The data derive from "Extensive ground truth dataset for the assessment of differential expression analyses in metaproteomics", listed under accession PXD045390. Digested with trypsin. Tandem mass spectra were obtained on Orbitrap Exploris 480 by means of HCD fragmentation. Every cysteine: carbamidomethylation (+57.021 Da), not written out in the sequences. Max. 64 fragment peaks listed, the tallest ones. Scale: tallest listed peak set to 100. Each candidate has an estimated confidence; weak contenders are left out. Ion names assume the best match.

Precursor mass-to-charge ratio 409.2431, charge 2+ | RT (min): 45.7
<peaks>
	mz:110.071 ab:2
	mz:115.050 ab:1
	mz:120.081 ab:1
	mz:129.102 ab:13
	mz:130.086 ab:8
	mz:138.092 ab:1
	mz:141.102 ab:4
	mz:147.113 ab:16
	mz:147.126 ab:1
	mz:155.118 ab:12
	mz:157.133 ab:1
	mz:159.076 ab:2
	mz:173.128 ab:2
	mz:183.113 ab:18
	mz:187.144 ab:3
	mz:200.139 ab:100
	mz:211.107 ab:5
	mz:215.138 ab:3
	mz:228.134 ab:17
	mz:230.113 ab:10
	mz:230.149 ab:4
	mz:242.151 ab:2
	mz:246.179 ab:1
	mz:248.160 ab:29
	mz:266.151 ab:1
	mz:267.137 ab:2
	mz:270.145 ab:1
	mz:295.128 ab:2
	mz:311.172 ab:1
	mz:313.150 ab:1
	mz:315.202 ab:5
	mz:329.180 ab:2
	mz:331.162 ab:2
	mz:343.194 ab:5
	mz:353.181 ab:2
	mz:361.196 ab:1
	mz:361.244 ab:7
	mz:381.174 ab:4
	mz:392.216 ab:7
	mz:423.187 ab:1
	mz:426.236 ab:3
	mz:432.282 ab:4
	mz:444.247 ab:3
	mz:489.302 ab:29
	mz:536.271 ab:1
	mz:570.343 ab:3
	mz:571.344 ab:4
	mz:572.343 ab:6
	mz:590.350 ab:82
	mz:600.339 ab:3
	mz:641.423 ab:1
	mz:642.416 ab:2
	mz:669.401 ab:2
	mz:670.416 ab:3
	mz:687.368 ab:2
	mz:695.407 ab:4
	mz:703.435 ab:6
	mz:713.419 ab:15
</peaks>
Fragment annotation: a2 = 200.139; y6 = 590.350; y5 = 489.302; y2 = 248.160; b2 = 228.134; y1 = 147.113; y1-H2O = 129.102; internal TGA = 230.113; y1-NH3 = 130.086; y3 = 361.244; y7 = 703.435; y6-H2O = 572.343; b2-NH3 = 211.107; y4 = 432.282; y2-H2O = 230.149; internal LT = 215.138; internal LT-CO = 187.144; internal TG = 159.076; b3 = 329.180; internal GAI = 242.151; b3-H2O = 311.172
Leading candidate: NLTGAITK
Certainty: 0.99
Runners-up: n/a
PTMs: none | Explained intensity: 73% | Order not fixed by the main ion series: none